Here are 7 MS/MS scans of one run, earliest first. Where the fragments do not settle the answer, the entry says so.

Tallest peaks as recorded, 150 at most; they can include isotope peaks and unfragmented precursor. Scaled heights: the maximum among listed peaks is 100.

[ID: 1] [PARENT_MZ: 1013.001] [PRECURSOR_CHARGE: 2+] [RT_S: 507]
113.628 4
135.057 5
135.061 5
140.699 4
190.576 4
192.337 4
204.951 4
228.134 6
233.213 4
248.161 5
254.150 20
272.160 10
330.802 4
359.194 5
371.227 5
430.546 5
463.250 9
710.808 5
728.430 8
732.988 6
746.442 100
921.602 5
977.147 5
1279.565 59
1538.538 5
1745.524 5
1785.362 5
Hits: not identified

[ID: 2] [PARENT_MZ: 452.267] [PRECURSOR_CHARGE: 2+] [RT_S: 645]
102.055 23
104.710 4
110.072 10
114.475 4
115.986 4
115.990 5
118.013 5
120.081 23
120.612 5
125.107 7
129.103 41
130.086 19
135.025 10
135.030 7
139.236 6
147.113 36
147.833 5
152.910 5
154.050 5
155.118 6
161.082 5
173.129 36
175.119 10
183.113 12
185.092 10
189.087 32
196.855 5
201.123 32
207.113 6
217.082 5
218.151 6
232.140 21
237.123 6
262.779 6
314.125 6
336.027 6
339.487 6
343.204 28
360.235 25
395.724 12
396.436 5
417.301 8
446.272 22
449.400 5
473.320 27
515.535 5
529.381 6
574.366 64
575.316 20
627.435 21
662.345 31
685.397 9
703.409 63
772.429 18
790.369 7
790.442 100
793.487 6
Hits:
1. LSETLGRK	0.99
Fragment matches:
- immonium E, 102.055
- y1-H2O, 129.103
- y1-NH3, 130.086
- y1, 147.113
- a2, 173.129
- b2-H2O, 183.113
- int. SE-CO, 189.087
- b2, 201.123
- int. SE, 217.082
- y3, 360.235
- y7++, 395.724
- y4, 473.320
- y5, 574.366
- y6-H2O, 685.397
- y6, 703.409
- y7-H2O, 772.429
- y7, 790.442

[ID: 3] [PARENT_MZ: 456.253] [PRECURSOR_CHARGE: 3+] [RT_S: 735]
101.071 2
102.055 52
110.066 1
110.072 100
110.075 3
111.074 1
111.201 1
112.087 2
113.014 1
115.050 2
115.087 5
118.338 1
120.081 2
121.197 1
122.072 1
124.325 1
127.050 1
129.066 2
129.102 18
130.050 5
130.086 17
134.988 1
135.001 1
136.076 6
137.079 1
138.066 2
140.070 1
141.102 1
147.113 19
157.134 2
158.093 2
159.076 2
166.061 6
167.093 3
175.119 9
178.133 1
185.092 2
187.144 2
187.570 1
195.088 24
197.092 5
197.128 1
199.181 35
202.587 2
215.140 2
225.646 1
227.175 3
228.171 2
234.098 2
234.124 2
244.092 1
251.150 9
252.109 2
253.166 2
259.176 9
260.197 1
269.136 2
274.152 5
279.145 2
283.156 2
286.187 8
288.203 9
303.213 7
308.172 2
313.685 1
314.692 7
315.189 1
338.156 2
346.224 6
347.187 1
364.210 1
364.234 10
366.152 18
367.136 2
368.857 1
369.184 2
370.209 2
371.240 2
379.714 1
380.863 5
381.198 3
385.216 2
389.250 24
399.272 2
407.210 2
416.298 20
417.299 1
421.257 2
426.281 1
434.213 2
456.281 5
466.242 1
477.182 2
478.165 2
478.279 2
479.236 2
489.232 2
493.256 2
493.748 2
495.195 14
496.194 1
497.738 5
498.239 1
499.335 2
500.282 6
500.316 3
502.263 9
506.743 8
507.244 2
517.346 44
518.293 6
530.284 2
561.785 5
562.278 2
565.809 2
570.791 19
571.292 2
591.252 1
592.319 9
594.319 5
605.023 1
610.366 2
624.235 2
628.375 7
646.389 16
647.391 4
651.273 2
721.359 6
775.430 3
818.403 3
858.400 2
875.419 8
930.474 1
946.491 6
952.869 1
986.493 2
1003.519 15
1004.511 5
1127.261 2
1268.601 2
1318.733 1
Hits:
1. LIHGGNEETLRK	0.99
Fragment matches:
- immonium E, 102.055
- immonium H, 110.072
- immonium H M+1, 111.074
- immonium R-NH3, 112.087
- int. GG, 115.050
- y1-H2O, 129.102
- y1-NH3, 130.086
- y1, 147.113
- int. HG-CO, 167.093
- int. TL-CO, 187.144
- int. HG, 195.088
- int. TL-H2O, 197.128
- a2, 199.181
- int. TL, 215.140
- b2, 227.175
- int. NE, 244.092
- int. IH, 251.150
- int. HGG, 252.109
- y4++, 259.176
- y2-NH3, 286.187
- y2, 303.213
- int. IHG, 308.172
- y5-H2O++, 314.692
- b3-H2O, 346.224
- b3, 364.234
- int. HGGN, 366.152
- int. TLR, 371.240
- y10+++, 380.863
- y10+++ M+1, 381.198
- y3-NH3, 399.272
- y3, 416.298
- y3 M+1, 417.299
- b4, 421.257
- b5, 478.279
- y9-H2O++, 493.256
- y9-NH3++, 493.748
- y4-H2O, 499.335
- int. ETLR, 500.282
- y4-NH3, 500.316
- y9++, 502.263
- y4, 517.346
- y10-H2O++, 561.785
- y10-NH3++, 562.278
- y10++, 570.791
- y10++ M+1, 571.292
- b6, 592.319
- y5-H2O, 628.375
- y5, 646.389
- y5 M+1, 647.391
- b7, 721.359
- y6, 775.430
- y8, 946.491
- y9-NH3, 986.493
- y9, 1003.519

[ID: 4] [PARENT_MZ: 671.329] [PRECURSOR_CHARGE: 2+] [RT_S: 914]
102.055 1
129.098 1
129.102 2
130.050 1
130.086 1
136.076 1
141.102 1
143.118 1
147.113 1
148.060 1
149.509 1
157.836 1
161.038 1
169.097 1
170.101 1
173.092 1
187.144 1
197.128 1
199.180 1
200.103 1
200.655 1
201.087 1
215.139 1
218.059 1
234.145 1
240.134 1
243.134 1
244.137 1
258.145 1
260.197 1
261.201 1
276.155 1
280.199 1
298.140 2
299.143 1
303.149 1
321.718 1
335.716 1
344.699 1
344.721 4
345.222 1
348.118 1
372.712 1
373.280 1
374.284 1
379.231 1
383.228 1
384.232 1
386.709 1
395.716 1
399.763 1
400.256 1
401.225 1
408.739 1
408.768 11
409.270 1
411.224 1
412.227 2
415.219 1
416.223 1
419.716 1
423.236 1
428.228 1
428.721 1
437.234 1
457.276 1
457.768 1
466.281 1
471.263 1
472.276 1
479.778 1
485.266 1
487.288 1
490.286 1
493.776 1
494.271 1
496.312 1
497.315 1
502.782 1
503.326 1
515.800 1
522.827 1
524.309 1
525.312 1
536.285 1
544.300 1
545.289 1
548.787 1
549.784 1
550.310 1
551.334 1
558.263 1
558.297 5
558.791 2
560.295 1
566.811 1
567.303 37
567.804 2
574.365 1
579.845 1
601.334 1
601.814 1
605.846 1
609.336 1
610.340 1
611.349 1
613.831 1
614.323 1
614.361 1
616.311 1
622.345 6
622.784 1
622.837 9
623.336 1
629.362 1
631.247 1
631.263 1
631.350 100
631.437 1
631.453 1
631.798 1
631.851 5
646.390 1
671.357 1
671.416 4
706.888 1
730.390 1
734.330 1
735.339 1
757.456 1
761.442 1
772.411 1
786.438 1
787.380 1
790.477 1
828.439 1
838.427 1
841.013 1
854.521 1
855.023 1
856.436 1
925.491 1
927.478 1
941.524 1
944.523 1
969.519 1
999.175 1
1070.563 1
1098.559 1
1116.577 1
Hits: not identified

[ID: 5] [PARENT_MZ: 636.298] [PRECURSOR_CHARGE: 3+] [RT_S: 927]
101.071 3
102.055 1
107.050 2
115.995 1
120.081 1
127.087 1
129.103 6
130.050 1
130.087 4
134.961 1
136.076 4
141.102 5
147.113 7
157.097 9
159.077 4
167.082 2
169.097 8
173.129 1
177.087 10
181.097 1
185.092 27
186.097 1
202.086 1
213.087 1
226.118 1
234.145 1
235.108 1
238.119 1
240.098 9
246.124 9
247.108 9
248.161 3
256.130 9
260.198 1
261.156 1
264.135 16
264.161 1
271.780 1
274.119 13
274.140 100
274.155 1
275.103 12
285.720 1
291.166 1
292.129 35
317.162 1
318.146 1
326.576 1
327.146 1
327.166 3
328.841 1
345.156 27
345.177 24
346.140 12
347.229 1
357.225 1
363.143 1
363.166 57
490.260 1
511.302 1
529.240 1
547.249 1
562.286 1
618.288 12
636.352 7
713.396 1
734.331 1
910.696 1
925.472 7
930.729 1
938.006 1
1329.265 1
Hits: no peptide assigned

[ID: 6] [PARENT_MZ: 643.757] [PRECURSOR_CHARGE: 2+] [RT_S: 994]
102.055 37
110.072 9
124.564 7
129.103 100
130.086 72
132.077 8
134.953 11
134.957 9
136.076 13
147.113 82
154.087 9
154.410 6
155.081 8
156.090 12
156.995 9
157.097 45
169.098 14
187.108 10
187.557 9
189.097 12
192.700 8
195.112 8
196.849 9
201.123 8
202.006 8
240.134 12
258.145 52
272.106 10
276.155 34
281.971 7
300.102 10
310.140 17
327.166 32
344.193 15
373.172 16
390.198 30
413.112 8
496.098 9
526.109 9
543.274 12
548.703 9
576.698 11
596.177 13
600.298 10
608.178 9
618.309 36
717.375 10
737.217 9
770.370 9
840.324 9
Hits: no peptide assigned

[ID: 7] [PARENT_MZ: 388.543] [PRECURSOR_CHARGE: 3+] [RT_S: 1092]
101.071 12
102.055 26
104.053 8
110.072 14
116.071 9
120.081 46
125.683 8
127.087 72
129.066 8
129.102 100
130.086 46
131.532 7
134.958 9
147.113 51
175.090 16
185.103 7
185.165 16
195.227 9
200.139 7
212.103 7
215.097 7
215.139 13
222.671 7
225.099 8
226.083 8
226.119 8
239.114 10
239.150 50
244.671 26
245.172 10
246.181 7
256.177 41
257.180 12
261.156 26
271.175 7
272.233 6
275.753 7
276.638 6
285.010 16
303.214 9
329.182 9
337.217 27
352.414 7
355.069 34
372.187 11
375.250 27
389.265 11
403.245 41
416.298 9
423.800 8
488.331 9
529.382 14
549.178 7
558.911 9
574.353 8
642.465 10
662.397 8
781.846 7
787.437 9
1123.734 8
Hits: unidentified

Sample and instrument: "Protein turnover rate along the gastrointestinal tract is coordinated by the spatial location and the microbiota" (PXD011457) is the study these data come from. Species of origin: Mus musculus. Conditions of this sample: treatment: germ-free. Proteins were digested with trypsin. The technique used to fragment the peptides was HCD.